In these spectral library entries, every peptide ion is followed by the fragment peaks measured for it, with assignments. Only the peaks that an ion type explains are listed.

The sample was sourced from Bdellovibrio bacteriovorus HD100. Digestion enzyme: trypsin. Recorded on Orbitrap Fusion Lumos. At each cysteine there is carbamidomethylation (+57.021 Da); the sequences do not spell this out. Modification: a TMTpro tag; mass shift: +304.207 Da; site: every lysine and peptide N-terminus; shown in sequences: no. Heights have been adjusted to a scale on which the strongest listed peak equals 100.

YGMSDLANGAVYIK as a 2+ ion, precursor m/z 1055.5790
243.107   5 (internal ANG); 305.213   21 (tag ion); 440.283   15 (a1+); 451.319   100 (y1+); 468.277   50 (b1+)
525.299   20 (b2+); 564.403   52 (y2+); 628.343   12 (a3+); 656.339   26 (b3+); 727.466   87 (y3+)
743.366   11 (b4+); 826.534   28 (y4+); 858.396   80 (b5+); 897.569   6 (y5+); 954.591   20 (y6+)
971.480   32 (b6+); 1042.517   33 (b7+); 1047.070   18 (precursor-NH3++); 1051.617   5 (y7-NH3+); 1068.633   16 (y7+)
1128.566   4 (a8+); 1139.675   11 (y8+); 1140.681   13 (y8+ isotope); 1156.559   23 (b8+); 1213.584   13 (b9+)
1214.588   19 (b9+ isotope); 1252.756   13 (y9+); 1256.627   8 (a10+); 1267.596   7 (b10-NH3+); 1284.618   36 (b10+)
1355.685   5 (a11+); 1366.665   6 (b11-NH3+); 1383.691   27 (b11+); 1384.688   36 (b11+ isotope); 1454.813   4 (y11+)
1529.730   4 (b12-NH3+); 1546.752   9 (b12+); 1659.837   6 (b13+)
Confidence: confident

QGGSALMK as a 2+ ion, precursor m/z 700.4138
305.214   33 (tag ion); 405.279   31 (a1+); 433.272   84 (b1+); 451.319   82 (y1+); 490.296   17 (b2+)
547.318   20 (b3+); 582.360   66 (y2+); 606.354   13 (a4+); 634.346   42 (b4+); 677.393   12 (a5+)
687.367   11 (b5-H2O+); 691.408   21 (precursor-H2O++); 691.903   26 (precursor-NH3++); 695.444   44 (y3+); 705.383   100 (b5+)
766.483   31 (y4+); 790.475   11 (a6+); 818.468   97 (b6+); 853.514   15 (y5+); 910.539   23 (y6+)
949.507   61 (b7+); 967.555   83 (y7+)
Confidence: confident

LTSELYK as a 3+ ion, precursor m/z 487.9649
136.075   48 (immonium Y); 217.082   3 (internal SE); 305.214   15 (tag ion); 307.696   7 (y2++); 390.304   6 (a1+)
418.299   26 (b1+); 451.320   100 (y1+); 501.335   6 (b2-H2O+); 519.346   21 (b2+); 588.367   30 (b3-H2O+)
614.383   72 (y2+); 707.425   21 (a4+); 717.409   13 (b4-H2O+); 727.468   8 (y3+); 735.420   92 (b4+)
820.511   4 (a5+); 830.492   2 (b5-H2O+); 848.504   16 (b5+)
Confidence: probable

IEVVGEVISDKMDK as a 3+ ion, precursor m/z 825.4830
305.213   49 (tag ion); 390.302   38 (a1+); 418.297   90 (b1+); 451.319   89 (y1+); 547.340   100 (b2+)
565.348   57 (y4++); 618.415   15 (a3+); 622.860   12 (y5++); 646.408   94 (b3+); 666.375   33 (y6++)
697.385   32 (y3+); 717.478   9 (a4+); 722.919   17 (y7++); 745.476   75 (b4+); 772.448   12 (y8++)
802.497   22 (b5+); 819.476   10 (precursor-H2O+++); 819.811   20 (precursor-NH3+++); 865.482   38 (y10++); 915.017   22 (y11++)
931.538   65 (b6+); 955.549   13 (y12-H2O++); 964.547   14 (y12++); 1012.562   32 (b13++); 1029.073   27 (y13++)
1030.607   51 (b7+); 1143.692   31 (b8+); 1230.712   7 (b9+); 1244.713   13 (y5+); 1331.744   37 (y6+)
1345.750   28 (b10+); 1444.827   22 (y7+); 1729.955   21 (y10+); 1829.019   10 (y11+)
Confidence: confident